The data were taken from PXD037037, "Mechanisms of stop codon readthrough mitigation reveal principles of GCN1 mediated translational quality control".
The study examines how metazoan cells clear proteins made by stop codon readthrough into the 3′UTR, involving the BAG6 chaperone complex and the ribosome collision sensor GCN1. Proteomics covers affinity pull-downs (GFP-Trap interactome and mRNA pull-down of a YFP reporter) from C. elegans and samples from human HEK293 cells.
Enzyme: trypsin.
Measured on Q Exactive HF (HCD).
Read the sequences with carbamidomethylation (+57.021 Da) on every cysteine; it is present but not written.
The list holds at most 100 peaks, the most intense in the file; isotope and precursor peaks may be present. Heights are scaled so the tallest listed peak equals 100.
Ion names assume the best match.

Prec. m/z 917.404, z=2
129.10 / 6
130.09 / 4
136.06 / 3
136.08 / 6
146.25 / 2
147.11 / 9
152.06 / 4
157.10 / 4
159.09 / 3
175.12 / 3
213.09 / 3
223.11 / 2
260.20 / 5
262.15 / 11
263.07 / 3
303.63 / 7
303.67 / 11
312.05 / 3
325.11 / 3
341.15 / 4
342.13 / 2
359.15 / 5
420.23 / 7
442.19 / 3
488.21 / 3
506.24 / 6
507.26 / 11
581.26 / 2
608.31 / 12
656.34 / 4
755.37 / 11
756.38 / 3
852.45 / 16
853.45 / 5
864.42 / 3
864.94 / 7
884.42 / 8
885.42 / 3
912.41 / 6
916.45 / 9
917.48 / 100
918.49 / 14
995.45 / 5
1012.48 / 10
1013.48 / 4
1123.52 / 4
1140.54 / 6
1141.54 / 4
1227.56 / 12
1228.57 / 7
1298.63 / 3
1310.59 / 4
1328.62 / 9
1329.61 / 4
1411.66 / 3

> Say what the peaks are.
y1 +K 147.11; y2 +L 260.20; y3 +C 420.23; y4 +S 507.26; y5 +T 608.31; y6 +F 755.37; y7 +E 884.42; y8 +Q 1012.48; y9 +Q 1140.54; y10 +S 1227.56; y11 +T 1328.62; b2 +VG 157.10; b4 +SD 359.15; y1-NH3 130.09; y8-NH3 995.45; y9-NH3 1123.52; y11-H2O 1310.59; y12-CH4SO 1411.66; b4-H2O 341.15; b5-CH4SO 442.19; a2 129.10; internal-DM(ox) 263.07; y6 M+1 756.38; y7 M+1 885.42; y8 M+1 1013.48; y9 M+1 1141.54

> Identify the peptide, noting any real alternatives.
VGSDM(ox)TSQQEFTSCLK
ID confidence: 0.99